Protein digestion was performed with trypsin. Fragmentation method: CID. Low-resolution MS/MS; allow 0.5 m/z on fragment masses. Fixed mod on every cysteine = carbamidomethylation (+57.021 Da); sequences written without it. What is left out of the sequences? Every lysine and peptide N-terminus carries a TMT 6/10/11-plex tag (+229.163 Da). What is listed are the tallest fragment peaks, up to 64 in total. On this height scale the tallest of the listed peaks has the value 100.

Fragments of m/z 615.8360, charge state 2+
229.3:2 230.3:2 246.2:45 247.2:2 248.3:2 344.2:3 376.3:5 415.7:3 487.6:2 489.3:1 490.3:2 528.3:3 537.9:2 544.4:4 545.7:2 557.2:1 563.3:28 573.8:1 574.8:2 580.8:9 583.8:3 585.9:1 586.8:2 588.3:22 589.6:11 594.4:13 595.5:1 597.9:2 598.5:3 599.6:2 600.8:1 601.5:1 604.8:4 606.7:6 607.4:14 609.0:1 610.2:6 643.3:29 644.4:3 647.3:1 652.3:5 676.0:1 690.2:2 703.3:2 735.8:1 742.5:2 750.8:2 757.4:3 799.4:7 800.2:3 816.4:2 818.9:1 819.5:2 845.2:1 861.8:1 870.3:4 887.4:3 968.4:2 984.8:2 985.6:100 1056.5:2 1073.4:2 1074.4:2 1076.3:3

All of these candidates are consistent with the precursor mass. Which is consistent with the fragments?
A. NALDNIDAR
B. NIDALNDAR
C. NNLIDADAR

Answer: A
Number of matched b and y ions: 13 for A, 8 for B and 7 for C.

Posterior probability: 99%
Identified fragments:
y(2) 246.2
b(1) 344.2
b(3) 528.3
y(5) 588.3
b(4) 643.3
b(4) M+1 644.4
b(5) 757.4
y(7)-NH3 799.4
y(7)-NH3 M+1 800.2
y(7) 816.4
y(8) 887.4
b(7) 985.6
b(8) 1056.5